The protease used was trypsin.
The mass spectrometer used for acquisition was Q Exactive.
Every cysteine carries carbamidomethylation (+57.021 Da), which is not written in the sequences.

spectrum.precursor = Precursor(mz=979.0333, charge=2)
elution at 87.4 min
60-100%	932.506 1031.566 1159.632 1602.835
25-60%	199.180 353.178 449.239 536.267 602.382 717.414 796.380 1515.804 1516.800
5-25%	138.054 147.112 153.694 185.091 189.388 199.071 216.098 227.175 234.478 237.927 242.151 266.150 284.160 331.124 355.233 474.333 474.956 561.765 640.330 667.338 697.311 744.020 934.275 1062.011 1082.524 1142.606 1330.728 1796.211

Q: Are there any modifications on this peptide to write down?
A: Negative.

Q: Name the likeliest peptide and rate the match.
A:
1. ILQSGEGIQVTNDGATILK	0.99

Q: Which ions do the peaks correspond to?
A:
1159.632  y11
932.506  y9
1602.835  y16
1031.566  y10
602.382  y6
1516.800  y15 isotope
717.414  y7
199.180  a2
1515.804  y15
1142.606  y11-NH3
227.175  b2
355.233  b3
667.338  b7-H2O
147.112  y1
216.098  internal QS
474.333  y4
331.124  internal TND
242.151  internal LQ

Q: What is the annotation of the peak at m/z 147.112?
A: The peak at m/z 147.112 is y1: the last residue (K), charge 1+.